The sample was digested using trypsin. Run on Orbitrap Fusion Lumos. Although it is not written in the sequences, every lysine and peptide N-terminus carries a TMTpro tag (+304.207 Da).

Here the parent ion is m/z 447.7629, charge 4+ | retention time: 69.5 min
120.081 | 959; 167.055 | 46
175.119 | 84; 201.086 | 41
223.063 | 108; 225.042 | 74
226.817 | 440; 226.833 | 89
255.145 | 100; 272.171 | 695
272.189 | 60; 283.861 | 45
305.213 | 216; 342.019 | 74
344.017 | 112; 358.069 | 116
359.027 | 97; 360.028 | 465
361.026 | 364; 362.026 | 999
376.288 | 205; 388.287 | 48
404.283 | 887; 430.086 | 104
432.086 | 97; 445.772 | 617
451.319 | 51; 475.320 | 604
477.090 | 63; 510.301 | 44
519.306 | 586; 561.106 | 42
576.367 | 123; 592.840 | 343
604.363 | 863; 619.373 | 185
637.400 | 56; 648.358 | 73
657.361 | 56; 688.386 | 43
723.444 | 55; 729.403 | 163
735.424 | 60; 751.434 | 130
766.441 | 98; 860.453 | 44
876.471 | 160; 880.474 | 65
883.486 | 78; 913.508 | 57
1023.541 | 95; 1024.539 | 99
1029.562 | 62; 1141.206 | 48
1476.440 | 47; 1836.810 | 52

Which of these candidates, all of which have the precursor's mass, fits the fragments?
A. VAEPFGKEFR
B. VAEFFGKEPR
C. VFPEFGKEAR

B fits best.

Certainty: 0.99
Fragment ions: y1 (175.12), y2 (272.17), y5^2+ (445.77), y6^2+ (519.31), y7^2+ (592.84), y8^2+ (657.36), b1 (404.28), b2 (475.32), b3 (604.36), b4 (751.43), y2-NH3 (255.15), y6-H2O^2+ (510.30), y8-H2O^2+ (648.36), a1 (376.29), a3 (576.37), AE internal (201.09), GKE internal (619.37), FGK internal (637.40), FGKE internal (766.44), immonium F (120.08), intact tag (305.21)